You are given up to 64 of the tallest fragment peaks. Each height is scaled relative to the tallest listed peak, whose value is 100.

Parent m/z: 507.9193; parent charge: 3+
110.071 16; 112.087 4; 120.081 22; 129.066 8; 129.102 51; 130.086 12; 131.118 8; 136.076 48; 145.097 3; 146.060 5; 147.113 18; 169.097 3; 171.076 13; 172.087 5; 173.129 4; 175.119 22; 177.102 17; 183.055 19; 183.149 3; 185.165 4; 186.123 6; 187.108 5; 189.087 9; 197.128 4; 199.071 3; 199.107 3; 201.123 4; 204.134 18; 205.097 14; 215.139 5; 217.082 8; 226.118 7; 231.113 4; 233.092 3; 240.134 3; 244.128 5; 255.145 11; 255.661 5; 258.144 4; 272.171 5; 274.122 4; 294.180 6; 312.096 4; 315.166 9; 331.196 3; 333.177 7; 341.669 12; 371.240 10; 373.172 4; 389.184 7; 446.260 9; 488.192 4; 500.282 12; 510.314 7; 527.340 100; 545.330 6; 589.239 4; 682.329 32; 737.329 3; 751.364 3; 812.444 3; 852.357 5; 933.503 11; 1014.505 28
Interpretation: TDDKEPTW(kyn)VLEGK (fairly confident, 85%)
Mods: oxidation to kynurenine on W8
Molecular formula: C66H104N16O25
Theoretical neutral mass: 1520.7359 Da
Mass error: +0.1 ppm
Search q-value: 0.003
Source protein: RNA polymerase II transcriptional coactivator (LOC118265624, A0A2H1V6G4)
Residues whose order the peaks leave open: T1-D2, D3-E5, P6-W8
Assignments: 129.102: y1-H2O, 130.086: y1-NH3, 147.113: y1, 186.123: y2-H2O, 187.108: y2-NH3, 189.087: a2, 199.071: b2-H2O, 204.134: y2, 217.082: b2, 315.166: y3-H2O, 333.177: y3, 446.260: y4, 545.330: y5, 933.503: y8

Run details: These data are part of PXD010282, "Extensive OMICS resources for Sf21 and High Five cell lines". Species listed for the study: Spodoptera frugiperda and Trichoplusia ni. Recorded for this sample: strain: Sf21; material: cells; extract: tryptic peptides, high pH reversed-phase prefractionated; method: MaxQuant Andromeda peak list, HCD FTMS. Protease used: trypsin. Fragments with a clear isotope pattern were recalculated as singly charged ions.